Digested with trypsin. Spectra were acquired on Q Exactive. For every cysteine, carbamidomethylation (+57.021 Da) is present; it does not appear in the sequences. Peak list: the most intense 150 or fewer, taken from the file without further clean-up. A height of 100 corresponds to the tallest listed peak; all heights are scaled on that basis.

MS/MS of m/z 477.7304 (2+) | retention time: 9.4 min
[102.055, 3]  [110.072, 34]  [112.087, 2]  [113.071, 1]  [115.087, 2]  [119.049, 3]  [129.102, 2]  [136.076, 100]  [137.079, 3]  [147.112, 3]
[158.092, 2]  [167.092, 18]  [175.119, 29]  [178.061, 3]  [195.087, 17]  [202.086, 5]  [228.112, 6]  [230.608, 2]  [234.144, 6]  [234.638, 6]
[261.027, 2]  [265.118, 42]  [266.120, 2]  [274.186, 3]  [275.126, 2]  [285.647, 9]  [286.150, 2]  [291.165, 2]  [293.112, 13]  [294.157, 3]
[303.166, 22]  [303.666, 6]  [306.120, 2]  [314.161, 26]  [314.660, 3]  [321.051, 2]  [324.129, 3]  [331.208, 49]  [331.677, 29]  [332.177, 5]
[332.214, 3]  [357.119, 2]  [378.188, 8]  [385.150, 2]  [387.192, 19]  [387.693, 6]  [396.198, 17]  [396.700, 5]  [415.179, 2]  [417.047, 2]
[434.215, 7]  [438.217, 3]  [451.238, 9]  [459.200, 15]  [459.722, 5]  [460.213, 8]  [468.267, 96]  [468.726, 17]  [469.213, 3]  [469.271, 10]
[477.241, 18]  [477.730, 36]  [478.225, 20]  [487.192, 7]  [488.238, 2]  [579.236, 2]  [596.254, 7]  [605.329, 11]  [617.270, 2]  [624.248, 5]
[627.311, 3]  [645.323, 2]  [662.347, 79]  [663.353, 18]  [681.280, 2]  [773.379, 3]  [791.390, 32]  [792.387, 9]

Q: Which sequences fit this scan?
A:
#1 YEGHHGVR (almost certain)

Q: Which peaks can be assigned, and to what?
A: [(175.119, "y1"), (274.186, "y2"), (331.208, "y3"), (468.267, "y4"), (234.638, "y4 2+"), (605.329, "y5"), (303.166, "y5 2+"), (662.347, "y6"), (331.677, "y6 2+"), (791.390, "y7"), (396.198, "y7 2+"), (293.112, "b2"), (487.192, "b4"), (624.248, "b5"), (158.092, "y1-NH3"), (451.238, "y4-NH3"), (645.323, "y6-NH3"), (773.379, "y7-H2O"), (387.192, "y7-H2O 2+"), (265.118, "a2"), (459.200, "a4"), (596.254, "a5"), (468.726, "prec-H2O 2+"), (469.213, "prec-NH3 2+"), (477.730, "prec 2+"), (167.092, "GH-CO internal"), (195.087, "GH internal"), (275.126, "HH internal"), (294.157, "HGV internal"), (306.120, "EGH-H2O internal"), (324.129, "EGH internal"), (102.055, "immonium E"), (110.072, "immonium H"), (112.087, "immonium R-NH3"), (136.076, "immonium Y"), (137.079, "immonium Y isotope"), (266.120, "a2 isotope"), (303.666, "y5 2+ isotope"), (332.177, "y6 2+ isotope"), (332.214, "y3 isotope"), (387.693, "y7-H2O 2+ isotope"), (396.700, "y7 2+ isotope"), (469.271, "y4 isotope"), (663.353, "y6 isotope"), (792.387, "y7 isotope")]

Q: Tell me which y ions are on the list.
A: y1, y2, y3, y4, y5, y6 and y7.

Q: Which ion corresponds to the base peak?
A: The peak at m/z 136.076 comes from immonium Y, that is, the immonium ion of tyrosine.

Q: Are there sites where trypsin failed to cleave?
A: There are none.